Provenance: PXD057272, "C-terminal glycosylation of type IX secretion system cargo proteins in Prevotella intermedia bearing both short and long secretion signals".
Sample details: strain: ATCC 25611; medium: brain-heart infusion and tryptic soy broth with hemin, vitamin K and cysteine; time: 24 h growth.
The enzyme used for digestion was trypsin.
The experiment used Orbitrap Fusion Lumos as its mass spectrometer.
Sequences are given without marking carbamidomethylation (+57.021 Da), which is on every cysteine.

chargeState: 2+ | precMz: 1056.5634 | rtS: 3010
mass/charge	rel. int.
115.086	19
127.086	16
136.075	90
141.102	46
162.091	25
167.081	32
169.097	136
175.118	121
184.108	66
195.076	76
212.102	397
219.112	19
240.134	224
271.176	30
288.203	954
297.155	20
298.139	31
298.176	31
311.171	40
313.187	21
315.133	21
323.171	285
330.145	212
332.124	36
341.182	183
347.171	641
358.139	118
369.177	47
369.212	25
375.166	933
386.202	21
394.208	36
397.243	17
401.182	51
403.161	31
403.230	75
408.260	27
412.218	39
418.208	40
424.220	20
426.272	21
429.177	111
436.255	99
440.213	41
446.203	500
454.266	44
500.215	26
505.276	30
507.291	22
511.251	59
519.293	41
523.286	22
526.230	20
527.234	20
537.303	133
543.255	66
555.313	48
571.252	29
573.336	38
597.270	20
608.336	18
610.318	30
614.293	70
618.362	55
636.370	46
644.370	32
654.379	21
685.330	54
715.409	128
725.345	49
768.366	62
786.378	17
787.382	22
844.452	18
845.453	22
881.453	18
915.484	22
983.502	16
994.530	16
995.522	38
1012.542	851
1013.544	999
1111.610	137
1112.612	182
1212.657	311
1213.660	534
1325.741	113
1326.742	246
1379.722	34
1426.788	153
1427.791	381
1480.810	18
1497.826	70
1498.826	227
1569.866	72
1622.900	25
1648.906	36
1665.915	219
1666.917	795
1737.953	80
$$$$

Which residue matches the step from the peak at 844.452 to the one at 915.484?
The interval measures 71.032 and matches alanine (A), residue mass 71.037.

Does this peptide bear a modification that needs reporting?
No modification to report.

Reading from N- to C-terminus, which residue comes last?
R (arginine).

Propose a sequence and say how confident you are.
QGYAPAATIQVPAEAAAVDLR
Confidence: 85%

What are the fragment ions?
136.08: Y immonium; 175.12: y1; 240.13: internal APA; 271.18: y2-NH3; 288.20: y2; 298.14: internal PAE; 311.17: internal APAA; 313.19: internal AAAV; 332.12: b3-NH3; 341.18: internal PAAT; 369.18: internal PAEA; 386.20: y3-NH3; 403.16: b4-NH3; 403.23: y3; 440.21: internal PAEAA; 454.27: internal PAATI; 500.22: b5-NH3; 511.25: internal PAEAAA; 571.25: b6-NH3; 573.34: y5; 644.37: y6; 715.41: y7; 844.45: y8; 915.48: y9; 983.50: b10-H2O; 994.53: y10-H2O; 995.52: y10-NH3; 1012.54: y10; 1013.54: y10 iso1; 1111.61: y11; 1112.61: y11 iso1

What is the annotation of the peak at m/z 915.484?
m/z 915.484: y9, the last 9 residues (AEAAAVDLR), charge 1+.

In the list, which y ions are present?
y1, y2, y3, y5, y6, y7, y8, y9, y10 and y11.

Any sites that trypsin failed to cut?
There are none.

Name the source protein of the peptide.
Trypsin (CTI16_05770, A0AAJ3RKW2), residues 753 to 773.